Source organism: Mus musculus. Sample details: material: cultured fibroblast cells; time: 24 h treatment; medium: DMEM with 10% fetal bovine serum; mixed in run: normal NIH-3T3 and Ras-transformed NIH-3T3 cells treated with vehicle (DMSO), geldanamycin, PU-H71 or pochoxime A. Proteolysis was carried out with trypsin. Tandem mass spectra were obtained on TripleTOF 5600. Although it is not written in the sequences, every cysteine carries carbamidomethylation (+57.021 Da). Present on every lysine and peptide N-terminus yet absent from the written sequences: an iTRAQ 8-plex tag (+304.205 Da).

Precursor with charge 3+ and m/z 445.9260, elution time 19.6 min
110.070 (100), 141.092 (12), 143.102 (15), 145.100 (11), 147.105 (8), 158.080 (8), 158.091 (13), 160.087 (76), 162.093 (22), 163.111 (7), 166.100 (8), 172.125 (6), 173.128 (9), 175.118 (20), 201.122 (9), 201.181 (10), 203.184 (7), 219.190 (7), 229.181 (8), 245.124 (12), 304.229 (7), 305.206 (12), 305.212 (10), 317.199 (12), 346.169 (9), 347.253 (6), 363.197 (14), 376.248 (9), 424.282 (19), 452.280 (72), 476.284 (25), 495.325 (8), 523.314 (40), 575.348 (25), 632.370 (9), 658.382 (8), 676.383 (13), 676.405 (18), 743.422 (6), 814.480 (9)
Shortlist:
1. FAHTVITSR, probability 99%
Mods: only the fixed ones | Calculated monoisotopic mass: 1334.7613 Da | Mass error: -3.9 ppm | Intensity explained: 61% | Organism: Bos taurus | Precursor neutral mass: 1334.756 Da | Order taken from the database: T7-S8
Annotation:
m/z 110.070: H immonium
m/z 158.091: y1-NH3
m/z 173.128: internal-TV-CO
m/z 175.118: y1
m/z 201.122: internal-TV
m/z 245.124: y2-NH3
m/z 305.212: tag ion
m/z 346.169: y3-NH3
m/z 363.197: y3
m/z 424.282: a1
m/z 452.280: b1
m/z 476.284: y4
m/z 495.325: a2
m/z 523.314: b2
m/z 575.348: y5
m/z 632.370: a3
m/z 658.382: y6-H2O
m/z 676.405: y6
m/z 743.422: b4-H2O